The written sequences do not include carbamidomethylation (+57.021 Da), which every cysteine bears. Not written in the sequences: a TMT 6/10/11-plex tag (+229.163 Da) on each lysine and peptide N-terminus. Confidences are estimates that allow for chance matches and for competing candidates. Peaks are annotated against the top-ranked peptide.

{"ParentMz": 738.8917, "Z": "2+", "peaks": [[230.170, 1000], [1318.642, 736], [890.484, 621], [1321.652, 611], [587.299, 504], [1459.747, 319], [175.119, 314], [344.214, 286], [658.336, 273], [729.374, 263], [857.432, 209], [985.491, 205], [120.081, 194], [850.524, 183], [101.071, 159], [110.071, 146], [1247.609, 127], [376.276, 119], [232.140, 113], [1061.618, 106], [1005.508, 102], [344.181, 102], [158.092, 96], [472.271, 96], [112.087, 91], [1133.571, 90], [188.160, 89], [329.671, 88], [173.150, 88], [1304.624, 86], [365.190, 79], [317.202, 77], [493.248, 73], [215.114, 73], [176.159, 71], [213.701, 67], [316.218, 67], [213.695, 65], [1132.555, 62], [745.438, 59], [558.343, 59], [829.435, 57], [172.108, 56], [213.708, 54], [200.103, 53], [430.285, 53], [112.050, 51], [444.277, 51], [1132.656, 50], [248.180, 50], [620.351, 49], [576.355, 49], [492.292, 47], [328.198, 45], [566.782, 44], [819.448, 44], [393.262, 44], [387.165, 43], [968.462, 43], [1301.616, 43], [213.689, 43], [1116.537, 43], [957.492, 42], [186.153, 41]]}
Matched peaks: {"y1 +R": 175.119, "y2 +G": 232.140, "y4 +FL": 492.292, "y5 +Q": 620.351, "y7 +AQ": 819.448, "y8 +A": 890.484, "y9 +D": 1005.508, "y10 +Q": 1133.571, "b1 +N": 344.214, "b2 +Q": 472.271, "b3 +D": 587.299, "b4 +A": 658.336, "b5 +A": 729.374, "b6 +Q": 857.432, "b7 +Q": 985.491, "b8 +F": 1132.555, "y1-NH3": 158.092, "y2-NH3": 215.114, "y3-NH3": 328.198, "y10-NH3": 1116.537, "b7-NH3": 968.462, "a1": 316.218, "a2": 444.277, "a6": 829.435, "a7": 957.492, "internal AQ-CO": 172.108, "internal AQ": 200.103, "imm Q": 101.071, "imm R-NH3": 112.087, "imm F": 120.081, "whole tag": 230.170}
Shortlist:
  NQDAAQQFLGR (very strong, 99%)
Modifications: only the fixed ones
Molecular formula: C60[13C]4H102N19[15N]O20
Share of listed intensity explained: 58%
Backbone bonds with an ion: 10 of 10
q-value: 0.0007
Protein match: Spectrin beta chain, non-erythrocytic 2 (SPTBN2, O15020)
Species: Homo sapiens

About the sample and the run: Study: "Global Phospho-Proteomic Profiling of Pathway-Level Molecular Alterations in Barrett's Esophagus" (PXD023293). The biological source of the sample is Homo sapiens. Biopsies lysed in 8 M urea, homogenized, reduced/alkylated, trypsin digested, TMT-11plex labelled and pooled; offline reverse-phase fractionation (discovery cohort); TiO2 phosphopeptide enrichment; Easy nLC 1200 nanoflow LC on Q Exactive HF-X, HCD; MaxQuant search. Recorded for this sample: material: esophageal biopsy; multiplexed: Barrett's esophagus, paired adjacent normal and non-Barrett's control biopsies. The enzyme used for digestion was trypsin. The measurements were made on Q Exactive HF-X. Fragments with a clear isotope pattern were recalculated as singly charged ions.